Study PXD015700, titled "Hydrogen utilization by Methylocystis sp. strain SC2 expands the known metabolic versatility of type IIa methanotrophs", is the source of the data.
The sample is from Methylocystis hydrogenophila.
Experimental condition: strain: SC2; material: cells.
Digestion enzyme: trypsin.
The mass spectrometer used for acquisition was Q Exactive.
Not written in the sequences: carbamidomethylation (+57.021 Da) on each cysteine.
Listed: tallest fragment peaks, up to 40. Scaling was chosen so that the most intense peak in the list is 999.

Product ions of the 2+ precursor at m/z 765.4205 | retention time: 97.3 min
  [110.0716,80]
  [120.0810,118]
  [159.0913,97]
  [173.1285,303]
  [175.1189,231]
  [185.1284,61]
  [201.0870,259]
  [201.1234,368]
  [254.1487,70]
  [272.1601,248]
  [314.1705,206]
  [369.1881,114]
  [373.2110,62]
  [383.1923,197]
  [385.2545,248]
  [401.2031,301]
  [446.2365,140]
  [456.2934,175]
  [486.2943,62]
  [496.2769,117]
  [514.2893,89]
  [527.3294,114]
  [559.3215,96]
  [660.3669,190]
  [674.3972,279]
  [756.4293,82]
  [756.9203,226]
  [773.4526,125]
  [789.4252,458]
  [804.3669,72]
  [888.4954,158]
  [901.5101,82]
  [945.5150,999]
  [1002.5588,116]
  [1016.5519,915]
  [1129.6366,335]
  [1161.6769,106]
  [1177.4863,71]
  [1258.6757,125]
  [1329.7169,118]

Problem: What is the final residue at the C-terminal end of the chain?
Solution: Arginine, symbol R.

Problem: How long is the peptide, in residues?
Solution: Residues: 15.

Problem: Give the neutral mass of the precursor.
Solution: Evaluating 2 × (m/z − 1.00728) gives 1528.826 Da.

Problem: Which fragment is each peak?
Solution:
F immonium: 120.0810
a2+: 173.1285
y1+: 175.1189
int(LA): 185.1284
int(AE): 201.0870
b2+: 201.1234
b3-H2O+: 254.1487
b3+: 272.1601
int(LAE): 314.1705
a4+: 373.2110
b4-H2O+: 383.1923
y3+: 385.2545
b4+: 401.2031
y4+: 456.2934
a5+: 486.2943
b5-H2O+: 496.2769
b5+: 514.2893
y5+: 527.3294
y6+: 674.3972
y7+: 789.4252
y8+: 888.4954
y9+: 945.5150
y10+: 1016.5519
y11+: 1129.6366
y12+: 1258.6757
y13+: 1329.7169

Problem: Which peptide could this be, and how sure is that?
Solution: SLAELAGVDFAAPLR
Confidence: 99%

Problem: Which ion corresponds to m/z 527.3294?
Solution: m/z 527.3294 represents y5+, namely the last 5 residues (AAPLR), charge 1+.

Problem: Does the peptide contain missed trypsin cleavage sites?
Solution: None.